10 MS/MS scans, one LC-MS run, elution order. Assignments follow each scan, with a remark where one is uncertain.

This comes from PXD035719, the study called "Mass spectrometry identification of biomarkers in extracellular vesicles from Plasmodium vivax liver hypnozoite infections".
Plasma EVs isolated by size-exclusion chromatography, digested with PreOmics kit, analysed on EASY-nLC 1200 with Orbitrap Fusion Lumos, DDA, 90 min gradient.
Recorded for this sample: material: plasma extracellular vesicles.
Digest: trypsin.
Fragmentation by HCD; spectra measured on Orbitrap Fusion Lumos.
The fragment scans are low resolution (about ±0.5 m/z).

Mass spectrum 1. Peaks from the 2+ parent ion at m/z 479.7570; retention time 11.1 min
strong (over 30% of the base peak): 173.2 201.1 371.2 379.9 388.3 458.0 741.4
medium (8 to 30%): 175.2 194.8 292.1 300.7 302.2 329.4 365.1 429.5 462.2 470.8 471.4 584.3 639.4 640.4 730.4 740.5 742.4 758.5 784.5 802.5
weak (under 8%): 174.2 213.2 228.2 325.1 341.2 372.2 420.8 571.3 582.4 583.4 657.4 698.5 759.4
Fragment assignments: y1 +R 175.2 | y3 +GR 388.3 | y5²⁺ +PD 300.7 | y6 +G 657.4 | y6²⁺ 329.4 | y7 +T 758.5 | y7²⁺ 379.9 | y8²⁺ +V 429.5 | b2 +TV 201.1 | b3 +T 302.2 | b6 +GPD 571.3 | b8 +GR 784.5 | y5-H2O 582.4 | y5-NH3 583.4 | y6-H2O 639.4 | y6-NH3 640.4 | y7-H2O 740.5 | y7-NH3 741.4 | b4-H2O 341.2 | a2 173.2 | precursor-H2O²⁺ 470.8 | y7-NH3+i 742.4 | y7+i 759.4
Top hit: TVTGPDGRR
P(correct): 0.99
Could also be: none
Modifications: none
Monoisotopic mass: 957.4992 Da
Explained intensity: 71%
Cleavages seen: 6 of 8

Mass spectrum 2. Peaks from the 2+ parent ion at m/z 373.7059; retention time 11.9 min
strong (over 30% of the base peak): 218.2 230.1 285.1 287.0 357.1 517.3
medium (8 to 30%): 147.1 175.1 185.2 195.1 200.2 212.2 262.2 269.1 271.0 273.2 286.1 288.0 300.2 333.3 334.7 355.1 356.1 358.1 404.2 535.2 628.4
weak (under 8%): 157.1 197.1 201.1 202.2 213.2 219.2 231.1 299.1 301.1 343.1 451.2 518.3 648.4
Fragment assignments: y1 +K 147.1 | y2 +A 218.2 | y3 +D 333.3 | y4 +A 404.2 | y5 +I 517.3 | b2 +TQ 230.1 | b3 +I 343.1 | y2-H2O 200.2 | y6-NH3 628.4 | b2-H2O 212.2 | a2 202.2 | y5+i 518.3
Top hit: TQIADAK
P(correct): 0.98
Could also be: none
Modifications: none
Monoisotopic mass: 745.3970 Da
Explained intensity: 32%
Cleavages seen: 5 of 6

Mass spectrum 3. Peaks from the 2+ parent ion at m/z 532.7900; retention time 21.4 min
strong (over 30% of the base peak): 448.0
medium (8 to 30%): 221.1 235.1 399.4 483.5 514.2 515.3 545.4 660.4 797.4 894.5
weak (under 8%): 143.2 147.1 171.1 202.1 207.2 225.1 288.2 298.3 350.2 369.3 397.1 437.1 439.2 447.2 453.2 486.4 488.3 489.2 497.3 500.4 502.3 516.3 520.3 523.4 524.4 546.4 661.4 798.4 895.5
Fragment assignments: y1 +K 147.1 | y5 545.4 | y6 +D 660.4 | y7 +H 797.4 | y7²⁺ 399.4 | y8 +P 894.5 | y8²⁺ 448.0 | y9²⁺ +A 483.5 | b2 +VA 171.1 | b5 +PHD 520.3 | b5-H2O 502.3 | a2 143.2 | y5+i 546.4 | y6+i 661.4 | y7+i 798.4 | y8+i 895.5
Top hit: VAPHDPTSLK
P(correct): 0.99
Could also be: none
Modifications: none
Monoisotopic mass: 1063.5662 Da
Explained intensity: 65%
Cleavages seen: 6 of 9

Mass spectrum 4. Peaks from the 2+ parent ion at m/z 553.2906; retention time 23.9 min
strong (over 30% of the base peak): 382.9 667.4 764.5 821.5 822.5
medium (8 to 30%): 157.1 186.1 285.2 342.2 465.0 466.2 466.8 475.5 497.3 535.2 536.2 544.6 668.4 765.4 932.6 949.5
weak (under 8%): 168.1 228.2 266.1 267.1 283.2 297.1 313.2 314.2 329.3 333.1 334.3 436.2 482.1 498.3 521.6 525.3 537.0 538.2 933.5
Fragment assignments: no ion series assigned
Top hit: not identified

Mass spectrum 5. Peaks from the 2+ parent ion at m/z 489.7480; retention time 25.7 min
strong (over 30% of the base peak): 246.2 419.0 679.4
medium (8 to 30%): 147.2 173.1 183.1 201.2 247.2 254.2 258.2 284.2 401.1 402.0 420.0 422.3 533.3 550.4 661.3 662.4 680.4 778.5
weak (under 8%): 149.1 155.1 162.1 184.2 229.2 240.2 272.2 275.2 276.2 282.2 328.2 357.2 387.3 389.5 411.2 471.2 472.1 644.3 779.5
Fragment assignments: y1 +K 147.2 | y2 +Q 275.2 | y3 +F 422.3 | y4 +Q 550.4 | y5 +E 679.4 | y6 +V 778.5 | b2 +EA 201.2 | y2-NH3 258.2 | y4-NH3 533.3 | y5-H2O 661.3 | b2-H2O 183.1 | b3-H2O 282.2 | b4-H2O 411.2 | a2 173.1 | a3 272.2 | y5+i 680.4 | y6+i 779.5
Top hit: EAVEQFQK
P(correct): 0.98
Could also be: none
Modifications: none
Monoisotopic mass: 977.4818 Da
Explained intensity: 40%
Cleavages seen: 6 of 7

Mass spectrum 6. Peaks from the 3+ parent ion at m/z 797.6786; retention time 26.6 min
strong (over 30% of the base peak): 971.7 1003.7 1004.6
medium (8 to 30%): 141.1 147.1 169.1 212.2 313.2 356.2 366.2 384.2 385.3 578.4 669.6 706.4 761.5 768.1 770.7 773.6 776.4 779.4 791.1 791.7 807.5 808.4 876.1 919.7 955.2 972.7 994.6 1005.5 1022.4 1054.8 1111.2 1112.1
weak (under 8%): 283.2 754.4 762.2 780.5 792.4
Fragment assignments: no ion series assigned
Top hit: unidentified

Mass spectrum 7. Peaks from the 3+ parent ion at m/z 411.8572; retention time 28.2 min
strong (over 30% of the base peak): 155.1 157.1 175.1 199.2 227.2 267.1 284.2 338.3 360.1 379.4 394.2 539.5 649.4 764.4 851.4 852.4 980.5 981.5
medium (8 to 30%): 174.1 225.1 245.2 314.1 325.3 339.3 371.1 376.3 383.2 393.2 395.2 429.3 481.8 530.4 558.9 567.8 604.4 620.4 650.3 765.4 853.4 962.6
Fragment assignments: no ion series assigned
Top hit: no peptide assigned

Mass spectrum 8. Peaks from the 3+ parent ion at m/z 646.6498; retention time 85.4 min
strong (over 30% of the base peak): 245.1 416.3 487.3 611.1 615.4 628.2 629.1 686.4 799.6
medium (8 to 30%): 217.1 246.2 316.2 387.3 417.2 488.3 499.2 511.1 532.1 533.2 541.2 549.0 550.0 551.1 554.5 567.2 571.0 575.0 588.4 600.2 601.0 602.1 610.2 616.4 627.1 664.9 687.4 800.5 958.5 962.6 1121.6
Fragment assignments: y2 +AR 246.2 | y4 +GL 416.3 | y5 +A 487.3 | y6 +Q 615.4 | y7 +A 686.4 | y8 +L 799.6 | y9 +Y 962.6 | b2 +DE 245.1 | b3 +A 316.2 | b4 +A 387.3 | b12²⁺ 627.1 | b6-NH3 541.2 | b10-H2O 958.5 | a2 217.1 | y4+i 417.2 | y5+i 488.3 | y6+i 616.4 | y7+i 687.4 | y8+i 800.5
Top hit: DEAANGLM[+15.9949]ASYLAQAGLAR
P(correct): 0.99
Could also be: none
Modifications: oxidation on M8
Monoisotopic mass: 1936.9313 Da
Explained intensity: 48%
Cleavages seen: 10 of 18

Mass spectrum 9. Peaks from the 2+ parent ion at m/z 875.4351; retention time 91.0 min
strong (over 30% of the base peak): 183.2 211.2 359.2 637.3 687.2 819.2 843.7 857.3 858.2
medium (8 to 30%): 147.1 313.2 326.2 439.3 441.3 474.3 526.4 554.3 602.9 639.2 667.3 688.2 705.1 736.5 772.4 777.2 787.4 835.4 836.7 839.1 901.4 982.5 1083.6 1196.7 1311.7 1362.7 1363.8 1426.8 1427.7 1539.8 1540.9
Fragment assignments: y1 +K 147.1 | y3 +PD 359.2 | y4 +D 474.3 | y5 +Y 637.3 | y6 +V 736.5 | y7 +V 835.4 | y8 +M[+15.9949] 982.5 | y9 +T 1083.6 | y10 +L 1196.7 | y11 +D 1311.7 | y12 +D 1426.8 | y13 +I 1539.8 | y14²⁺ +P 819.2 | b2 +IP 211.2 | b4 +ID 439.3 | b5 +D 554.3 | b6 +L 667.3 | y12-H2O²⁺ 705.1 | a2 183.2 | a5 526.4 | y12+i 1427.7 | y13+i 1540.9
Top hit: IPIDDLTM[+15.9949]VVYDPDK
P(correct): 0.99
Could also be: none
Modifications: oxidation on M8
Monoisotopic mass: 1748.8543 Da
Explained intensity: 56%
Cleavages seen: 13 of 14

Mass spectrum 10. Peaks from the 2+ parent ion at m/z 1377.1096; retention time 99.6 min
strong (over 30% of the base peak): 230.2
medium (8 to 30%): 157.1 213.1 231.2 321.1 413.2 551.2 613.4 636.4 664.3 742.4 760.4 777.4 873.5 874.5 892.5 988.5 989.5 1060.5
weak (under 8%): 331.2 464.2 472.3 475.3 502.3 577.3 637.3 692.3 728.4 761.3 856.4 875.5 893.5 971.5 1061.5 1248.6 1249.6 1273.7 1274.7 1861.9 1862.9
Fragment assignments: no ion series assigned
Top hit: not identified